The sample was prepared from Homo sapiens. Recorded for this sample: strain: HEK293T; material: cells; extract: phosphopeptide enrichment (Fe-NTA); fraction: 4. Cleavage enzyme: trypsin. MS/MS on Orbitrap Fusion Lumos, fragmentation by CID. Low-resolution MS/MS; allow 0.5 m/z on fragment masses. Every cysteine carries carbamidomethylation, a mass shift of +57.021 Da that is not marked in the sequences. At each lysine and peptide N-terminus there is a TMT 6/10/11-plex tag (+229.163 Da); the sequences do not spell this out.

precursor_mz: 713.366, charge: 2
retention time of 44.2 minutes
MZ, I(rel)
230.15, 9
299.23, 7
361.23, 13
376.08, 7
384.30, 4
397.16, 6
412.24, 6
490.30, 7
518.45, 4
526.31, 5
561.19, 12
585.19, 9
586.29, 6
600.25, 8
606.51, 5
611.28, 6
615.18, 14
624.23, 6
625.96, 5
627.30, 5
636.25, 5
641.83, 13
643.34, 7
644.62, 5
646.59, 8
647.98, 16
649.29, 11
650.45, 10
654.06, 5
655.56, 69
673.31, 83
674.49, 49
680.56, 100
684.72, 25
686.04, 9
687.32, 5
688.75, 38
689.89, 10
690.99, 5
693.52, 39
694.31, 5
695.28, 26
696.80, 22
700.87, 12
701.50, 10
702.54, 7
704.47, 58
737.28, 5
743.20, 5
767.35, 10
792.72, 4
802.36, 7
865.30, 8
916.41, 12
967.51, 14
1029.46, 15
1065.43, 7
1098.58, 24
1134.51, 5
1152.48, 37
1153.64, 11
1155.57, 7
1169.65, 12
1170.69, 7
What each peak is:
  361.23 y3
  490.30 y4
  561.19 y5
  802.36 y7
  916.41 y8
  1029.46 y9
  397.16 b1
  624.23 b3
  737.28 b4
  865.30 b5
  1065.43 b7
  1152.48 b8
  412.24 b2-H3PO4
  526.31 b3-H3PO4
  767.35 b5-H3PO4
  967.51 b7-H3PO4
  1134.51 b8-H2O
  704.47 p-H2O^2
Putative peptide: S(ph)LNLQAESVR
Probability correct: 0.99
Cleavages seen: 8 of 9
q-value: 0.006
From protein: Tyrosine-protein phosphatase non-receptor type 13 (PTPN13, Q12923)
Location: 890-899
Order not fixed by the main ion series: V9-R10